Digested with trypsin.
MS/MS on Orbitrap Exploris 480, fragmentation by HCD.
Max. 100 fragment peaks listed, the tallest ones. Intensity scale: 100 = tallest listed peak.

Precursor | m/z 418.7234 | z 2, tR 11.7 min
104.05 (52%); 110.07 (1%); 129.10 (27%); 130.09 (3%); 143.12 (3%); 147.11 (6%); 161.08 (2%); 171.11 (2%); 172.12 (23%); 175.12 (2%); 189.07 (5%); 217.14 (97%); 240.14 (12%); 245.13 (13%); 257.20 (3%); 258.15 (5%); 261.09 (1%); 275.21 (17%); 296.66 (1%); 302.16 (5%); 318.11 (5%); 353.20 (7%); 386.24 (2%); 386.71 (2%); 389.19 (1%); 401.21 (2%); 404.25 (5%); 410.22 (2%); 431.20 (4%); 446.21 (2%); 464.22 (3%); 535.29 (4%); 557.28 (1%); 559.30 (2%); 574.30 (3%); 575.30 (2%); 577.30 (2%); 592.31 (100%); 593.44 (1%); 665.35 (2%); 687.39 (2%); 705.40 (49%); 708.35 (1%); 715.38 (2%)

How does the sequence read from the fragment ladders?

The 2+ precursor ion, m/z 418.7234, has neutral mass 835.432 Da.

y series, C-terminal end first, starting from the mass of water plus a proton (19.018):
y1 147.11: +128.09 = K
y2 275.21: +128.10 = K
y3 404.25: +129.04 = E
y4 535.29: +131.04 = M
y5 592.31: +57.02 = G
y6 705.40: +113.09 = L/I
MH+ minus the last y ion: 131.04 = M

Reading the b ions from the N-terminus, with a proton (1.007) as the start:
b2 245.13: +244.12 = a gap that fits F + P, or L/I + M (order open)
b3 302.16: +57.03 = G

The matching peptide is MLGMEKK; 835.430 Da is its calculated mass. Telling L from I takes more than these masses.

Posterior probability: 0.99
Annotated peaks:
  104.05 immonium M
  129.10 y1-H2O
  130.09 y1-NH3
  143.12 int(LG-CO)
  147.11 y1
  161.08 int(GM-CO)
  171.11 int(LG)
  189.07 int(GM)
  217.14 a2
  240.14 int(EK-H2O)
  245.13 b2
  257.20 y2-H2O
  258.15 int(EK)
  261.09 int(ME)
  275.21 y2
  296.66 y5++
  302.16 b3
  318.11 int(GME)
  353.20 y6++
  386.24 y3-H2O
  389.19 int(MEK)
  404.25 y3
  431.20 int(LGME)
  446.21 int(GMEK)
  535.29 y4
  574.30 y5-H2O
  592.31 y5
  687.39 y6-H2O
  705.40 y6